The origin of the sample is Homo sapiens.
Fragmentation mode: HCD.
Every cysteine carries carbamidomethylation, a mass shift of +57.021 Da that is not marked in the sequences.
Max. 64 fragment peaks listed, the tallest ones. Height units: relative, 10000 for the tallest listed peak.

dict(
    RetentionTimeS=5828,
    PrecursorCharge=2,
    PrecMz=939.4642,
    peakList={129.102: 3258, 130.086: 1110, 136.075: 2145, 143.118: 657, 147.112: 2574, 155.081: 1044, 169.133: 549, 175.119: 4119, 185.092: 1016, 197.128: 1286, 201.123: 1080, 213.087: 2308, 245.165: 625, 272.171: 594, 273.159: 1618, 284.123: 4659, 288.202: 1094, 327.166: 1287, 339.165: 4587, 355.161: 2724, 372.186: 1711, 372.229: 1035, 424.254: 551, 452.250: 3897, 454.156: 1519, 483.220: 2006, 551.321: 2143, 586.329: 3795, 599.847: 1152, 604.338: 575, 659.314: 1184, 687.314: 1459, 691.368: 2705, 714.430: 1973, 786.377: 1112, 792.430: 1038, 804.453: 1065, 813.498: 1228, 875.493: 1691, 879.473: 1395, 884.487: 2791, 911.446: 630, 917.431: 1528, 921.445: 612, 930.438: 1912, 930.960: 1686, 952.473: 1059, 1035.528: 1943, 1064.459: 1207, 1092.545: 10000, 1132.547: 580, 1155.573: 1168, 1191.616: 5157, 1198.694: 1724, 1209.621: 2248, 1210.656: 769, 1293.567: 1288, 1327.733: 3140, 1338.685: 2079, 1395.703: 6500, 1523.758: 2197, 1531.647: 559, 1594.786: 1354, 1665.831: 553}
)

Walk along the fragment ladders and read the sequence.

Given a precursor m/z of 939.4642 and a charge of 2+, the neutral mass equals 1876.914 Da.

y series, read from the C-terminus, starting from water plus a proton (19.018):
y1 175.119: +156.101 = R
y(n) 604.338: +429.219 = a gap, left open
y(n) 691.368: +87.030 = S
y(n) 804.453: +113.085 = L/I
y(n) 875.493: +71.040 = A
y(n) 1035.528: +160.035 = C(+57.02)
y(n) 1092.545: +57.017 = G
y(n) 1191.616: +99.071 = V
y(n) 1338.685: +147.069 = F
y(n) 1395.703: +57.018 = G
y(n) 1523.758: +128.055 = Q
y(n) 1594.786: +71.028 = A
y(n) 1665.831: +71.045 = A
Spacing between the final y ion and MH+: 212.09 = maybe D + P; order not shown

Series: b; read from: N-terminus; start: a proton (1.007):
b2 213.087: +212.080 = maybe D + P; order not shown
b3 284.123: +71.036 = A
b4 355.161: +71.038 = A
b5 483.220: +128.059 = Q
b7 687.314: +204.094 = maybe F + G; order not shown
b8 786.377: +99.063 = V

Reading, N- to C-terminus: [212.080 Da]AAQGFVGCALS[429.219 Da]R (unresolved stretches are given as masses). Mass does not tell L from I, so L stands for either.

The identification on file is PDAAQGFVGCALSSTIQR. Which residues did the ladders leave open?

PD weighs 212.080, for the gap of 212.080.
STIQ weighs 429.222, for the gap of 429.219.
Total: 1876.910 Da calculated, 1876.914 Da from the precursor.

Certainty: very high
Labelled peaks:
* 175.119 = y1
* 185.092 = a2
* 201.123 = internal-LS
* 213.087 = b2
* 284.123 = b3
* 327.166 = a4
* 355.161 = b4
* 483.220 = b5
* 586.329 = y5-H2O
* 604.338 = y5
* 659.314 = a7
* 687.314 = b7
* 691.368 = y6
* 786.377 = b8
* 804.453 = y7
* 875.493 = y8
* 930.960 = p-NH3²⁺
* 1035.528 = y9
* 1092.545 = y10
* 1191.616 = y11
* 1338.685 = y12
* 1395.703 = y13
* 1523.758 = y14
* 1594.786 = y15
* 1665.831 = y16